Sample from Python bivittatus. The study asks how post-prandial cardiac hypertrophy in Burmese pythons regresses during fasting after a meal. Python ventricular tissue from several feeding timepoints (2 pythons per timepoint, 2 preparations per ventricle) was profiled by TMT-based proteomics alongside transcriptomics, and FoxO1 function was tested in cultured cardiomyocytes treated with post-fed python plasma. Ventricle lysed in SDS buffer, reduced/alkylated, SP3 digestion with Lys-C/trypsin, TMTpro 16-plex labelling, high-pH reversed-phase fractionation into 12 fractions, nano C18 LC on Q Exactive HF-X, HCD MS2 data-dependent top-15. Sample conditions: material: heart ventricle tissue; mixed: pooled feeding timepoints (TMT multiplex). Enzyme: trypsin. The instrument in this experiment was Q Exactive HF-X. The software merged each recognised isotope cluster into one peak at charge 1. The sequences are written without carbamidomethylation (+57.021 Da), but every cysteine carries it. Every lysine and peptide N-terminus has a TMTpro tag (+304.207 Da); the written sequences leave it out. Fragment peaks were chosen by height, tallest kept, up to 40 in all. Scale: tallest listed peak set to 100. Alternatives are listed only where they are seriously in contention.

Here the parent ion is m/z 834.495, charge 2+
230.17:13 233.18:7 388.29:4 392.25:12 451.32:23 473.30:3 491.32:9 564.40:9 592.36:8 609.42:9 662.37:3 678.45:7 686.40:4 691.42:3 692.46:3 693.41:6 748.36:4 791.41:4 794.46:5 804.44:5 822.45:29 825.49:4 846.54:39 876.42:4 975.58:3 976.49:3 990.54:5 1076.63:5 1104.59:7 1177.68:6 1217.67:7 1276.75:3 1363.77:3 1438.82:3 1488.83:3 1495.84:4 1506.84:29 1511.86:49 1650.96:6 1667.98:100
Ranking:
1) SVTTEPANLK (confidence 0.99)
PTMs: only the fixed ones
Chemical formula: C61[13C]14H128N14[15N]4O23
Theoretical neutral mass: 1666.9751 Da
Matched intensity: 65%
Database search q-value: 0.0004
Protein match: Zinc finger CCCH domain-containing protein 14 (ZC3H14, A0A9F2QZH6)
Location: 75-84
Taxon: Python bivittatus
Order not shown by the fragments: P6-A7
Peak labels:
230.17 13 unknown
233.18 7 unknown
388.29 4 unknown
392.25 12 b(1)
451.32 23 y(1)
473.30 3 b(2)-H2O
491.32 9 b(2)
564.40 9 y(2)
592.36 8 b(3)
609.42 9 unknown
662.37 3 unknown
678.45 7 y(3)
686.40 4 unknown
691.42 3 unknown
692.46 3 unknown
693.41 6 b(4)
748.36 4 unknown
791.41 4 unknown
794.46 5 a(5)
804.44 5 b(5)-H2O
822.45 29 b(5)
825.49 4 precursor-H2O 2+
846.54 39 y(5)
876.42 4 unknown
975.58 3 y(6)
976.49 3 unknown
990.54 5 b(7)
1076.63 5 y(7)
1104.59 7 b(8)
1177.68 6 y(8)
1217.67 7 b(9)
1276.75 3 y(9)
1363.77 3 unknown
1438.82 3 unknown
1488.83 3 unknown
1495.84 4 unknown
1506.84 29 unknown
1511.86 49 unknown
1650.96 6 unknown
1667.98 100 precursor